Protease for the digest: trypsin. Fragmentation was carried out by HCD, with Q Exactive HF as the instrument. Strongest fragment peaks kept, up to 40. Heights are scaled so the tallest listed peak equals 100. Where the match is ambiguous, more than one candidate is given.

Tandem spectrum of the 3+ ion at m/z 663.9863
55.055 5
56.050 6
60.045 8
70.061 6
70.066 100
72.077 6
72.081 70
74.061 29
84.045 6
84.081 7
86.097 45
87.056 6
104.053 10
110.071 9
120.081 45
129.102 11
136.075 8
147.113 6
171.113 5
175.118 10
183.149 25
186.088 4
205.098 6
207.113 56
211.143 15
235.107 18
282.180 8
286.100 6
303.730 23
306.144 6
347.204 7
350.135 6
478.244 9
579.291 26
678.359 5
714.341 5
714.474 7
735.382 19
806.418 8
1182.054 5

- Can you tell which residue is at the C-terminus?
  R, that is, arginine.

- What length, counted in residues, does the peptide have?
  19 residues long.

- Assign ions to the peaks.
  y1 175.118, y3 347.204, y4 478.244, y5 579.291, y6 678.359, y7 735.382, y8 806.418, b2 235.107, b3 350.135, a1 60.045, a2 207.113, int. PL-CO 183.149, int. GF 205.098, int. PL 211.143, int. PLA 282.180, int. GFT 306.144, imm P 70.066, imm V 72.081, imm T 74.061, imm L/I 86.097, imm M 104.053, imm F 120.081

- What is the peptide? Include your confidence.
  {"SFDTSMGFTPLAGVTMATR": 0.99}